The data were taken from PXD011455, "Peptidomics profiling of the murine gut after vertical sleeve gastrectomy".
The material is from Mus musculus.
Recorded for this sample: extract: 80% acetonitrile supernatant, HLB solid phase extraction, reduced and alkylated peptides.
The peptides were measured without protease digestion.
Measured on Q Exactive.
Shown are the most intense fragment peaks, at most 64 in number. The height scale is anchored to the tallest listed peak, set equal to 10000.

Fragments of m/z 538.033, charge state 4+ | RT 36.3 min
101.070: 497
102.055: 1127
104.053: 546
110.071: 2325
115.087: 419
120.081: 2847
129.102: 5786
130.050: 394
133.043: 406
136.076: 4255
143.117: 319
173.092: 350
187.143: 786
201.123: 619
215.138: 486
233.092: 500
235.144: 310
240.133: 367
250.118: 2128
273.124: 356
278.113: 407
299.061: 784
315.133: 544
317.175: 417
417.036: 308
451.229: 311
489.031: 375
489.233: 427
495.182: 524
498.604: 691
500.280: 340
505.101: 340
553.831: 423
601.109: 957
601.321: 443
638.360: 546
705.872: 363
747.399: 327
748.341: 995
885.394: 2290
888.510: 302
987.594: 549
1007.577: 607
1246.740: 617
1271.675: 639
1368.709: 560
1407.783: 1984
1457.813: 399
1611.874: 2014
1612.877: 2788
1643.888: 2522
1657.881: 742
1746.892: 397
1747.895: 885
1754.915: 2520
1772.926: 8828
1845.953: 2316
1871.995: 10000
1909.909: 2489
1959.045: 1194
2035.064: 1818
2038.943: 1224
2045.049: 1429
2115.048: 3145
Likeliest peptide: NYVEFTRILKHGAKDKDD
Confidence in the match: 90%
PTMs: none | Elemental formula: C95H149N27O30 | Share of listed intensity explained: 49% | Cleavages seen: 7 of 17 | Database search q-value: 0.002 | Taxon: Mus musculus | Residues the ladder does not order: V3-E4, F5-K10, G12-K14, K16-D18
Ions assigned:
101.070: 497 ?
102.055: 1127 imm(E)
104.053: 546 ?
110.071: 2325 imm(H)
115.087: 419 ?
120.081: 2847 imm(F)
129.102: 5786 ?
130.050: 394 ?
133.043: 406 ?
136.076: 4255 imm(Y)
143.117: 319 ?
173.092: 350 ?
187.143: 786 ?
201.123: 619 ?
215.138: 486 ?
233.092: 500 ?
235.144: 310 ?
240.133: 367 ?
250.118: 2128 y7^3
273.124: 356 ?
278.113: 407 b2
299.061: 784 ?
315.133: 544 ?
317.175: 417 ?
417.036: 308 ?
451.229: 311 ?
489.031: 375 ?
489.233: 427 ?
495.182: 524 ?
498.604: 691 ?
500.280: 340 ?
505.101: 340 ?
553.831: 423 ?
601.109: 957 ?
601.321: 443 ?
638.360: 546 ?
705.872: 363 ?
747.399: 327 ?
748.341: 995 y7
885.394: 2290 y8
888.510: 302 ?
987.594: 549 ?
1007.577: 607 ?
1246.740: 617 ?
1271.675: 639 ?
1368.709: 560 ?
1407.783: 1984 ?
1457.813: 399 ?
1611.874: 2014 ?
1612.877: 2788 ?
1643.888: 2522 y14
1657.881: 742 b14
1746.892: 397 ?
1747.895: 885 ?
1754.915: 2520 b15-H2O
1772.926: 8828 b15
1845.953: 2316 ?
1871.995: 10000 y16
1909.909: 2489 ?
1959.045: 1194 ?
2035.064: 1818 y17
2038.943: 1224 ?
2045.049: 1429 ?
2115.048: 3145 ?